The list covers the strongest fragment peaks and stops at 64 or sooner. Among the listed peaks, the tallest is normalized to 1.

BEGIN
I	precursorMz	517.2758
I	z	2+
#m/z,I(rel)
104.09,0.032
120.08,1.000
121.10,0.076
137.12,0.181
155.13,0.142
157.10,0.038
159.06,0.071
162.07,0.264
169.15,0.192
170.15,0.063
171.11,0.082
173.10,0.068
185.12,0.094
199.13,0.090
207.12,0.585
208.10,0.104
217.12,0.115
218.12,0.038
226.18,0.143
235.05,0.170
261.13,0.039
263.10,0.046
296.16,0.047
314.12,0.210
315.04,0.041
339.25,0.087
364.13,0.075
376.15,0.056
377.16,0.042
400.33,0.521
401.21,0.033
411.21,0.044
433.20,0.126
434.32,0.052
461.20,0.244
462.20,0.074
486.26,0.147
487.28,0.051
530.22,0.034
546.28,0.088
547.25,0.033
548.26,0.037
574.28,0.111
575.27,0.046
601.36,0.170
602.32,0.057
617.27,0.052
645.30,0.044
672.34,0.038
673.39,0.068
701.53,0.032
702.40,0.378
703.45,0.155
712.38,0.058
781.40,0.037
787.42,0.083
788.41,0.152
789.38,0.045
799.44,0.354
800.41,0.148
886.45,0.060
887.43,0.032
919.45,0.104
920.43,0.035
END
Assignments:
155.13  y1 +K[Label:13C(6)15N(2)]
226.18  y2 +A
339.25  y3 +L
486.26  y4 +F
601.36  y5 +D
702.40  y6 +T
799.44  y7 +P
400.33  y7++
886.45  y8 +S
235.05  b2 +FS
433.20  b4 +PT
548.26  b5 +D
137.12  y1-H2O
781.40  y7-H2O
217.12  b2-H2O
314.12  b3-H2O
530.22  b5-H2O
207.12  a2
487.28  y4 iso1
602.32  y5 iso1
703.45  y6 iso1
800.41  y7 iso1
887.43  y8 iso1
Peptide call: FSPTDFLAK[Label:13C(6)15N(2)] [confident]
Mods: a heavy SILAC label on K9
Molecular formula: C43[13C]6H72N8[15N]2O14
Monoisotopic mass: 1032.5371 Da
Error: -0.1 ppm
Bond coverage: 8 of 8
Protein: Leucine-rich PPR motif-containing protein, mitochondrial (LRPPRC, P42704)
Protein's organism: Homo sapiens
Precursor neutral mass: 1032.537 Da
Residues whose order the peaks leave open: none

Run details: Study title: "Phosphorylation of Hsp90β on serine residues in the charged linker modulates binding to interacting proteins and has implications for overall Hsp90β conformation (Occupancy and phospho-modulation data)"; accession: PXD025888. The specimen is from Homo sapiens. Hsp90β immunopurified, SDS-PAGE, trypsin/LysC digestion, SILAC heavy reference mixed 1:1; or miST digestion with TiO2 phosphopeptide enrichment. Orbitrap Fusion, nanoLC C18, PRM or DDA. The mass spectrometer was Orbitrap Fusion. Low-resolution MS/MS; allow 0.5 m/z on fragment masses.